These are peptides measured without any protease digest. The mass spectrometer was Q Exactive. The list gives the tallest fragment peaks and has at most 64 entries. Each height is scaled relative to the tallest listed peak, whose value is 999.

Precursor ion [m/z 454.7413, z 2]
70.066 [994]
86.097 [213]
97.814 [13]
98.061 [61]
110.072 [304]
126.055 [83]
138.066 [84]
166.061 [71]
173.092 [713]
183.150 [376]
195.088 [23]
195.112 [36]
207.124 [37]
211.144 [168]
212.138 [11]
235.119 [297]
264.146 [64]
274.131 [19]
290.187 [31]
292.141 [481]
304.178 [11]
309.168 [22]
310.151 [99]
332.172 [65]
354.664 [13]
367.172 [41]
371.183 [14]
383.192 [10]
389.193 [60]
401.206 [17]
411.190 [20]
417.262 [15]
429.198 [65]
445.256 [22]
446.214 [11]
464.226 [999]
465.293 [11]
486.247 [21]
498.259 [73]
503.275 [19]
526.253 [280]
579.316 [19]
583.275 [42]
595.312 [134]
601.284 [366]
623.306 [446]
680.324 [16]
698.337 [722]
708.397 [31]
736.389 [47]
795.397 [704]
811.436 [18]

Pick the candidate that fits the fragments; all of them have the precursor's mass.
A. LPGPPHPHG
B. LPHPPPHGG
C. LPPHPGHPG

LPPHPGHPG, candidate C.

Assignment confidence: 0.99
Peak annotations: 173.092 -> y2 +PG, 310.151 -> y3 +H, 367.172 -> y4 +G, 464.226 -> y5 +P, 601.284 -> y6 +H, 698.337 -> y7 +P, 795.397 -> y8 +P, 211.144 -> b2 +LP, 445.256 -> b4 +PH, 736.389 -> b7 +PGH, 292.141 -> y3-H2O, 290.187 -> b3-H2O, 183.150 -> a2, 417.262 -> a4, 708.397 -> a7, 195.088 -> internal GH, 195.112 -> internal PP, 207.124 -> internal PH-CO, 235.119 -> internal PH, 332.172 -> internal PPH, 389.193 -> internal PHPG, 429.198 -> internal HPGH, 486.247 -> internal PPHPG, 526.253 -> internal PHPGH, 623.306 -> internal PPHPGH, 70.066 -> imm. P, 86.097 -> imm. L/I, 110.072 -> imm. H